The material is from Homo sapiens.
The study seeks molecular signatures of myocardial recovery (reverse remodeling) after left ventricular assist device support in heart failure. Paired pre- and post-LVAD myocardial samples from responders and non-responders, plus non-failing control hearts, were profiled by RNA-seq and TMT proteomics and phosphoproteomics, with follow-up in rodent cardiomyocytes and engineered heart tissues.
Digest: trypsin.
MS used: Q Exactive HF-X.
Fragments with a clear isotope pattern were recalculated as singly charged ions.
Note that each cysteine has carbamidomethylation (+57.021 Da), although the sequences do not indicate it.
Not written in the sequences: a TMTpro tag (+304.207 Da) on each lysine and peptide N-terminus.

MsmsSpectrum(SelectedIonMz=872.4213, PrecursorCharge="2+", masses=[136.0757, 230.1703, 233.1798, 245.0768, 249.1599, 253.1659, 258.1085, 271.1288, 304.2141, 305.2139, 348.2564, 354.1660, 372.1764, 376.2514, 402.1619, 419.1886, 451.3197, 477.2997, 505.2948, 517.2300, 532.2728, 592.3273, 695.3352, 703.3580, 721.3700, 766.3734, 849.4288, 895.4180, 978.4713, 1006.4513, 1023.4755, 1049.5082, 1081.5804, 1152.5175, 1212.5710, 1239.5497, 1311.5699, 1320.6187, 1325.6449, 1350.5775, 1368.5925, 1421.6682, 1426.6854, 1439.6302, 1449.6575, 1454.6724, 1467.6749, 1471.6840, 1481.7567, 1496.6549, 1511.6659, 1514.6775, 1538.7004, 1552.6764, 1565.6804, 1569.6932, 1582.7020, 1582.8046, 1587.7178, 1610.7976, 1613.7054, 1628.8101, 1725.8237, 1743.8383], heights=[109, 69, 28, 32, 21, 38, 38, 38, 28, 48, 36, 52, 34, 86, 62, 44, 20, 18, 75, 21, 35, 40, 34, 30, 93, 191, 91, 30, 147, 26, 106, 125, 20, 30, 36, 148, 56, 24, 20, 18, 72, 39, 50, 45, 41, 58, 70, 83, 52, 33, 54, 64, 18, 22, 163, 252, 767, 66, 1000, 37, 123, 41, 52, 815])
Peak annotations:
136.0757	imm. Y
245.0768	y2-H2O+
305.2139	cleaved tag
348.2564	a1+
376.2514	b1+
402.1619	y3-NH3+
419.1886	y3+
477.2997	a2+
505.2948	b2+
532.2728	y4+
592.3273	b3+
695.3352	y5+
703.3580	b4-H2O+
721.3700	b4+
766.3734	y6+
849.4288	b5+
895.4180	y7+
978.4713	b6+
1006.4513	y8-NH3+
1023.4755	y8+
1049.5082	b7+
1152.5175	y9+
1212.5710	b8+
1239.5497	y10+
1325.6449	b9+
1350.5775	y11-H2O+
1368.5925	y11+
1481.7567	b10+
1582.8046	a11+
1610.7976	b11+
1743.8383	parent+
Sequence: AESEQEAYLRED - 0.99
Error: -0.2 ppm; Intensity explained: 44%; Bond coverage: 11 of 11; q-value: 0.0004; Protein: Diablo IAP-binding mitochondrial protein (DIABLO, Q9NR28); Species: Homo sapiens; Measured neutral mass: 1742.828 Da